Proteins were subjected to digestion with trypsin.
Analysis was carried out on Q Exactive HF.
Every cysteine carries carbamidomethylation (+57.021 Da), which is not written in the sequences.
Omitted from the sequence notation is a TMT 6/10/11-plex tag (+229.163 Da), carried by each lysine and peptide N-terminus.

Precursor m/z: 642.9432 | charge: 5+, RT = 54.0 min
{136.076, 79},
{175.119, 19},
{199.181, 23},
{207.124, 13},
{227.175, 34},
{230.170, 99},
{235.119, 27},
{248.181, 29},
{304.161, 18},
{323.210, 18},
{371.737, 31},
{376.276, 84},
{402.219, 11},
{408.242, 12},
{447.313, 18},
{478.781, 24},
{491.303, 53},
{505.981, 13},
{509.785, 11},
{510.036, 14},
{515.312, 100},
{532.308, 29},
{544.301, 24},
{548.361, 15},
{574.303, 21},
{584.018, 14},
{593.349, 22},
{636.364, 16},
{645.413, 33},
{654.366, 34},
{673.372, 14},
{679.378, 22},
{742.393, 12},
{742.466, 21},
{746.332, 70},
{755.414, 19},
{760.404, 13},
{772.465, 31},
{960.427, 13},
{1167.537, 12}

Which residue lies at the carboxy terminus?
Lysine (K)

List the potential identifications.
RPTCVIMVKPHEEYQETYDK
Estimated confidence: 0.99

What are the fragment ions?
515.312 b9+++; 230.170 intact tag; 376.276 y1; 136.076 immonium Y; 491.303 y2; 654.366 y3; 772.465 b9++; 235.119 PH internal; 478.781 b6++; 544.301 b7++; 593.349 b11+++; 679.378 b13+++; 755.414 y4; 636.364 b12+++; 207.124 PH-CO internal

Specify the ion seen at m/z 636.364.
m/z 636.364: b12+++, the first 12 residues (RPTCVIMVKPHE), charge 3+.

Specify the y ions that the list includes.
y1, y2, y3 and y4.